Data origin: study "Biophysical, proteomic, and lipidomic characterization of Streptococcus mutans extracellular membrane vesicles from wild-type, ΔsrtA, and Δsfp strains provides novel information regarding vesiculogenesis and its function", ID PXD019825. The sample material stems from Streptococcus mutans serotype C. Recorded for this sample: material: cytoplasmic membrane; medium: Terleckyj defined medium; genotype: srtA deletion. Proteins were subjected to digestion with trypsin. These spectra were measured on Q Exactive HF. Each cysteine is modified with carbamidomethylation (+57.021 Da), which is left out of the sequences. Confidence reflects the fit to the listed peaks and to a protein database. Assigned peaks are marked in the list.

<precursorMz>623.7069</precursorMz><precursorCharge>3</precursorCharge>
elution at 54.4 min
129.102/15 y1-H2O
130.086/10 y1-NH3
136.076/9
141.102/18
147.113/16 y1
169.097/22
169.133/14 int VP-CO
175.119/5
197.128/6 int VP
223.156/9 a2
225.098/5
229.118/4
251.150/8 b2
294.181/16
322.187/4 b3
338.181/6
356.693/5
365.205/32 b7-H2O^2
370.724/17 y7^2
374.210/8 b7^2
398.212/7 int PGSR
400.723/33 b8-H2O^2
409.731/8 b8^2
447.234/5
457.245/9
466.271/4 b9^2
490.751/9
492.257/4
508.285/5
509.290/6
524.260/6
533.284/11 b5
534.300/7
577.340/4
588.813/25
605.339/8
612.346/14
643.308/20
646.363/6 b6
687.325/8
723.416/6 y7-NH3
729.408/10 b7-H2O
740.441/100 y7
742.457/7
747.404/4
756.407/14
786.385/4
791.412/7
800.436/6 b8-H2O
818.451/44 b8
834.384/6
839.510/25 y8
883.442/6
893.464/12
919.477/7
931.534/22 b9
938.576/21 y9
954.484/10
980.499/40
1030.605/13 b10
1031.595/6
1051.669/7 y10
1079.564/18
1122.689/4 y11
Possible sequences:
- HIAPNLTAIVVPGSRPVK - high, 99%
PTMs: none; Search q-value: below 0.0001; Taxon: Streptococcus mutans; Residues the ladder does not order: H1-I2, P4-N5, P12-V17
Probably mixed in: APVSHIWYFK (2+, m/z 624.33): 169.10: b2, 294.18: y2, 457.25: y3, 492.26: b5, 605.34: b6, 756.41: y5, 893.46: y6, 954.48: b8, 980.50: y7, 1079.56: y8